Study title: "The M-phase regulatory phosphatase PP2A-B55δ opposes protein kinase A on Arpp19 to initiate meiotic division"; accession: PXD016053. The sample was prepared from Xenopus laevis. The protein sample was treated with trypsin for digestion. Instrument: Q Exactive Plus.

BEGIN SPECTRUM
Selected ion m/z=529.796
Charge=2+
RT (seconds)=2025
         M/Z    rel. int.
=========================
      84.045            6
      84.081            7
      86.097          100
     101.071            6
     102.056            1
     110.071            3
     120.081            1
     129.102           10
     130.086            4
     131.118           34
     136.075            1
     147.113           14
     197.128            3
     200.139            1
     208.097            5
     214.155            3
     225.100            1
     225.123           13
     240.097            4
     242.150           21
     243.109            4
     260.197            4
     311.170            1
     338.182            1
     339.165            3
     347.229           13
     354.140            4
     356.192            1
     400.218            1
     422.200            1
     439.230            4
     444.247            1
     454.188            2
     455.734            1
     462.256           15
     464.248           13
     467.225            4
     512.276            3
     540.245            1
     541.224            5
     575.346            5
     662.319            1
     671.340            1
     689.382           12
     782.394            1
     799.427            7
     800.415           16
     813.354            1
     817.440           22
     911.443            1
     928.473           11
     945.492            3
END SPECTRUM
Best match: LQQNIDSLK [99%]
PTMs: none; Chemical formula: C45H79N13O16; Calculated mass: 1057.5768 Da; Share of listed intensity explained: 77%; Bonds covered: 7 of 8; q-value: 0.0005
Fragment matches:
- Q-NH3 immonium, 84.045
- K-NH3 immonium, 84.081
- L/I immonium, 86.097
- Q immonium, 101.071
- y1-H2O, 129.102
- y1-NH3, 130.086
- y1, 147.113
- a2, 214.155
- b2-NH3, 225.123
- b2, 242.150
- int QN, 243.109
- y2, 260.197
- y3, 347.229
- int QNI, 356.192
- y7-H2O++, 400.218
- y4-H2O, 444.247
- y4, 462.256
- y8-H2O++, 464.248
- b4-NH3, 467.225
- y6, 689.382
- y7-H2O, 799.427
- y7-NH3, 800.415
- y7, 817.440
- y8-NH3, 928.473
- y8, 945.492